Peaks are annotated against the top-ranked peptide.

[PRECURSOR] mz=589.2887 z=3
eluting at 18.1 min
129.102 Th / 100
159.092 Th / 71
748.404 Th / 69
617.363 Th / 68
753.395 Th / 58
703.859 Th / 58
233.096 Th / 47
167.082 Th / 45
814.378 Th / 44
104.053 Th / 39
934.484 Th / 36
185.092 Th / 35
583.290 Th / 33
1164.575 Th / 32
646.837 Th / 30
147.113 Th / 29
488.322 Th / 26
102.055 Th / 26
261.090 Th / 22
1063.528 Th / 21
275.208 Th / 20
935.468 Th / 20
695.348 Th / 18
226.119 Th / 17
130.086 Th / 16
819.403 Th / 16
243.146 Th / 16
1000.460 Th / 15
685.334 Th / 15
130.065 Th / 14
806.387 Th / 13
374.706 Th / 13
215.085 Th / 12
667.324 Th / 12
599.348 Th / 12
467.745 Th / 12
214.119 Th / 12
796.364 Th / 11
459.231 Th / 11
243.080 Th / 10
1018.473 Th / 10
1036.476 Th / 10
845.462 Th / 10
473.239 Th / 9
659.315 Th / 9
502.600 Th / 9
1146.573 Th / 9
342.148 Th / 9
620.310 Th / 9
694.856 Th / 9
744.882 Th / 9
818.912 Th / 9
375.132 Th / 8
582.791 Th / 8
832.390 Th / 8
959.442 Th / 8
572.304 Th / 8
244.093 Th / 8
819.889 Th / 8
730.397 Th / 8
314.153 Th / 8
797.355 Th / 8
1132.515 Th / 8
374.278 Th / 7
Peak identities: 147.11: y1 +K | 275.21: y2 +K | 374.28: y3 +V | 488.32: y4 +N | 617.36: y5 +E | 748.40: y6 +M | 374.71: y6(2+) | 934.48: y7 +W | 467.75: y7(2+) | 1063.53: y8 +E | 1164.58: y9 +T | 582.79: y9(2+) | 646.84: y10(2+) +K | 703.86: y11(2+) +N | 753.40: y12(2+) +V | 502.60: y12(3+) | 818.91: y13(2+) +M | 261.09: b2 +EM | 832.39: b7 | 1018.47: b8 +W | 129.10: y1-H2O | 130.09: y1-NH3 | 599.35: y5-H2O | 730.40: y6-H2O | 459.23: y7-NH3(2+) | 1146.57: y9-H2O | 694.86: y11-H2O(2+) | 695.35: y11-NH3(2+) | 744.88: y12-NH3(2+) | 243.08: b2-H2O | 342.15: b3-H2O | 685.33: b6-H2O | 814.38: b7-H2O | 1000.46: b8-H2O | 102.06: a1 | 233.10: a2 | 583.29: p-H2O(3+) | 214.12: internal VN | 243.15: internal NK | 244.09: internal EN | 375.13: internal MEN | 473.24: internal NKTE | 104.05: imm. M | 159.09: imm. W
Candidate peptides: {"EMVNKTEWMENVKK": 0.90}
Mods: none; Chemical formula: C76H124N20O24S2; Mass error: -5.4 ppm; Protein: Acetolactate synthase (ilvB, Q6LZH8); Taxon: Methanococcus maripaludis; Order not shown by the fragments: none

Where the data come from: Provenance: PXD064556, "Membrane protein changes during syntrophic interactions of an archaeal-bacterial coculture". The study's record names Nitratidesulfovibrio vulgaris str. Hildenborough and Methanococcus maripaludis S2. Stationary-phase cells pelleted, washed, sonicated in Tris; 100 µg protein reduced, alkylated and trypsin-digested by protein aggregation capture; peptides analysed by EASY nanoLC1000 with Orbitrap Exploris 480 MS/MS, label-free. The sample: treatment: monoculture; material: whole cells; medium: CCMA medium, anaerobic, 37 °C; time: stationary phase. Protease for the digest: trypsin. Recorded with HCD fragmentation (instrument: Orbitrap Exploris 480).